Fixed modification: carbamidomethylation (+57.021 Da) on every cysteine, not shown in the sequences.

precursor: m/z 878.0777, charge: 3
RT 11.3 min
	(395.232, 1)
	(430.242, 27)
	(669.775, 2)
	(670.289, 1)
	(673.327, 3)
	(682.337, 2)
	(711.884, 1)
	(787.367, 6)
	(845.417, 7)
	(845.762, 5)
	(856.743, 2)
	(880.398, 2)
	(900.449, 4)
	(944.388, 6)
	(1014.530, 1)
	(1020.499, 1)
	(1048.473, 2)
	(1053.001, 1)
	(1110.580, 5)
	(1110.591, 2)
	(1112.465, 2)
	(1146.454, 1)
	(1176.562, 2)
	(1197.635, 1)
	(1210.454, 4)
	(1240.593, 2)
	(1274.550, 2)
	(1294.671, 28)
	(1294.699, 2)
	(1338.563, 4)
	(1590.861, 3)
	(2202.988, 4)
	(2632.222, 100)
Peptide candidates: {"M[+15.9949]DNLDRNS[+79.9663]PAKPSPILNGADPASR": "90%"}
Precursor mass error: +0.0 ppm; Explained intensity: 91%; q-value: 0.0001; Neutral mass: 2631.211 Da
Peaks accounted for:
	(395.232, 1) (internal PSPI)
	(430.242, 27) (y4)
	(669.775, 2) (b11++)
	(670.289, 1) (unassigned)
	(673.327, 3) (y7)
	(682.337, 2) (unassigned)
	(711.884, 1) (y14++)
	(787.367, 6) (y8)
	(845.417, 7) (parent-H3PO4+++)
	(845.762, 5) (unassigned)
	(856.743, 2) (parent-CH4SO+++)
	(880.398, 2) (unassigned)
	(900.449, 4) (y9)
	(944.388, 6) (b8-H3PO4)
	(1014.530, 1) (unassigned)
	(1020.499, 1) (unassigned)
	(1048.473, 2) (unassigned)
	(1053.001, 1) (b20-H3PO4++)
	(1110.580, 5) (unassigned)
	(1110.591, 2) (y11)
	(1112.465, 2) (b10-H3PO4)
	(1146.454, 1) (b10-CH4SO)
	(1176.562, 2) (y22-H2O++)
	(1197.635, 1) (y12)
	(1210.454, 4) (b10)
	(1240.593, 2) (b11-H3PO4)
	(1274.550, 2) (b11-CH4SO)
	(1294.671, 28) (y13)
	(1294.699, 2) (unassigned)
	(1338.563, 4) (b11)
	(1590.861, 3) (y16)
	(2202.988, 4) (b20)
	(2632.222, 100) (parent)

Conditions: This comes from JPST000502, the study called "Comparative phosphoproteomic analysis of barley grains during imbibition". Experimental condition: organism: Hordeum vulgare; strain: Golden Promise; material: embryo; extract: phosphopeptide enrichment (HAMMOC, titania). Enzyme: trypsin. Recorded on TripleTOF 5600.